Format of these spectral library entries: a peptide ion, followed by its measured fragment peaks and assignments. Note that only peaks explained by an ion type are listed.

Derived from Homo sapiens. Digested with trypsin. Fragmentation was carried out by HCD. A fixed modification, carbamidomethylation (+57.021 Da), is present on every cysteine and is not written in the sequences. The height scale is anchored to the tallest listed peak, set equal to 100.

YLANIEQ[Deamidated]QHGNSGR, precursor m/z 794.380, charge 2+
249.160|88.2 [a2],
277.155|62.7 [b2],
490.236|69.1 [y5],
498.223|13.8 [y9-18(2+)],
563.765|17.4 [y10(2+)],
620.786|45.8 [y11(2+)],
627.293|73.4 [y6],
656.312|100.0 [y12(2+)],
755.359|25.5 [y7],
785.864|54.0 [parent-17(2+)],
884.406|83.3 [y8],
1013.437|96.2 [y9],
1126.527|24.4 [y10],
1240.562|52.4 [y11],
1311.612|71.2 [y12]
Match probability: 98%